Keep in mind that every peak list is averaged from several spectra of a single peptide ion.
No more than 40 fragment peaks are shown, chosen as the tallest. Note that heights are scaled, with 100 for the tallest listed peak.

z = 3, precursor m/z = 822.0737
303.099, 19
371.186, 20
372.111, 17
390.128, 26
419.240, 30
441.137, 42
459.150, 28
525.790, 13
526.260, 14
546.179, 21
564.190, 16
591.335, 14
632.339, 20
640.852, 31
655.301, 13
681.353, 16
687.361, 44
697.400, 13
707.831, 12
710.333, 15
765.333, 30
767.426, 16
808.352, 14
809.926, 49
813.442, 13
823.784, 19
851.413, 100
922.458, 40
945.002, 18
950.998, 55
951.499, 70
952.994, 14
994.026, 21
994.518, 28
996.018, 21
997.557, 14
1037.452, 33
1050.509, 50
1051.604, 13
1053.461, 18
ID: (ac)-MESSSPSVPFPLLQAPVESTYR, probability 90%
Elemental formula: C110H170N26O36S
Calculated mass: 2463.1992 Da
Bond coverage: 10 of 21
Stretches of unproven order: M1-E2, P6-F10, P11-L13, P16-V17, S19-R22
Annotated peaks:
526.260	y4
655.301	y5
851.413	y7
922.458	y8
1050.509	y9
687.361	y12++
950.998	y17++
994.518	y18++
303.099	b2
390.128	b3
564.190	b5
372.111	b3-H2O
459.150	b4-H2O
546.179	b5-H2O
371.186	int. SPSV
951.499	y17++ 13C

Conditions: This sample is of Zea mays origin. The peptide ions were fragmented by CID.